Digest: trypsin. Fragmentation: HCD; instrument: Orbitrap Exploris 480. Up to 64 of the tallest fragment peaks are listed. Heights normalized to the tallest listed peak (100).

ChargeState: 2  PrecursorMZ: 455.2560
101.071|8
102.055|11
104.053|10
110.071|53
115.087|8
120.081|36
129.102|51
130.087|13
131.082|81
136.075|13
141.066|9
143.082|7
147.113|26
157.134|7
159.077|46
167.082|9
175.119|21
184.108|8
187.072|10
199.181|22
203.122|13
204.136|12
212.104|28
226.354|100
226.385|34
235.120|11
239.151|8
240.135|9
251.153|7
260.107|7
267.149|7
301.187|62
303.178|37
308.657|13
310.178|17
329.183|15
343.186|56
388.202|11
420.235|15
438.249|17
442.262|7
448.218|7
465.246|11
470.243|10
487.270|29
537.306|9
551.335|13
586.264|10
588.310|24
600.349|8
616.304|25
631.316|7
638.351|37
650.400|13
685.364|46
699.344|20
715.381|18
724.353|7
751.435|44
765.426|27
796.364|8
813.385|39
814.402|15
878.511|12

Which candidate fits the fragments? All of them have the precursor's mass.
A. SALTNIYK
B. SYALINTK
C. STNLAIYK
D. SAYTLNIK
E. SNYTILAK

Answer: A

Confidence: 0.99
Marked peaks: y1-H2O (129.102), y1-NH3 (130.087), a2 (131.082), imm Y (136.075), b2-H2O (141.066), y1 (147.113), b2 (159.077), y2 (310.178), LTN internal (329.183), y4 (537.306), y5 (638.351), y6 (751.435)
Likely co-fragmented peptide: KQMVIDVLHPGK, 3+, precursor 455.60. Ions: y2 (204.136), y3 (301.187), b3 (388.202), y4 (438.249), b4 (487.270), y6 (650.400), b6 (715.381), y7 (765.426), y8 (878.511)